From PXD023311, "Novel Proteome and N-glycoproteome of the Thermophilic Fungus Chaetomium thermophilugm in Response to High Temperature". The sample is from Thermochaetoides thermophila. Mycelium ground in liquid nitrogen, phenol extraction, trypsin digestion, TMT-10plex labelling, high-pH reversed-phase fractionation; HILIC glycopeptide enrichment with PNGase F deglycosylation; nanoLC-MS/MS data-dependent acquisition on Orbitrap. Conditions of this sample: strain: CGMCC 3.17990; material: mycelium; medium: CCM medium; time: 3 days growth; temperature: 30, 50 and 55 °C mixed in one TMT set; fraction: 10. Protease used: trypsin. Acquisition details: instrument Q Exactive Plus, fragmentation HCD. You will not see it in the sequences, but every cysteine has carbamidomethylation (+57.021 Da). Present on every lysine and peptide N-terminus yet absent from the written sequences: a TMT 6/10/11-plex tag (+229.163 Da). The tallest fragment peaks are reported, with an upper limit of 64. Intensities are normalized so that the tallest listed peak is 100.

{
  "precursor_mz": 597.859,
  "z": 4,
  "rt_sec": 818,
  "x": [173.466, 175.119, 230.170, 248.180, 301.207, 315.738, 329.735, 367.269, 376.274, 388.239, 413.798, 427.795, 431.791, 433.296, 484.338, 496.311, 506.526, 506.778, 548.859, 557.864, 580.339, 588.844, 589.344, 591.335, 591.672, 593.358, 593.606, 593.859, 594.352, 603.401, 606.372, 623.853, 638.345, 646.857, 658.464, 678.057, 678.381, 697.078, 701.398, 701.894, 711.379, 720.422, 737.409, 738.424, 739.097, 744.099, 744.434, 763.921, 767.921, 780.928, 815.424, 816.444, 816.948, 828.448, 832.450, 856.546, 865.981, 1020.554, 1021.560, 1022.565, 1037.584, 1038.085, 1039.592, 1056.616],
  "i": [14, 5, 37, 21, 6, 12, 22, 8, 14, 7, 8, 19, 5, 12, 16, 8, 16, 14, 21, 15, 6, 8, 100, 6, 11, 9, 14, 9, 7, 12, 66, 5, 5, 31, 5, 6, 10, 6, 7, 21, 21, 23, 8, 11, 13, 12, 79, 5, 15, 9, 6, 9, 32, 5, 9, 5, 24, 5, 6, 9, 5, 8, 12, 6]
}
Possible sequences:
* AKPVLEN[+0.9840]GEEEKK - 99%
Chemical formula: C95[13C]16H186N20[15N]4O32; Monoisotopic mass: 2387.4083 Da; Intensity explained: 49%; Bond coverage: 10 of 12; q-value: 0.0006; Protein's organism: Chaetomium thermophilum; Neutral mass: 2387.407 Da
Matched peaks: 376.274 is y1+ +K | 367.269 is y2++ +K | 431.791 is y3++ +E | 496.311 is y4++ +E | 589.344 is y6++ +GE | 646.857 is y7++ +N[+0.9840] | 711.379 is y8++ +E | 767.921 is y9++ +L | 865.981 is y11++ +PV | 301.207 is b1+ +A | 658.464 is b2+ +K | 329.735 is b2++ | 427.795 is b4++ +PV | 484.338 is b5++ +L | 548.859 is b6++ +E | 606.372 is b7++ +N[+0.9840] | 763.921 is b10++ +GEE | 828.448 is b11++ +E | 580.339 is y6-H2O++ | 638.345 is y7-NH3++ | 593.358 is p-H2O++++ | 593.606 is p-NH3++++ | 230.170 is tag ion | 593.859 is p-NH3++++ isotope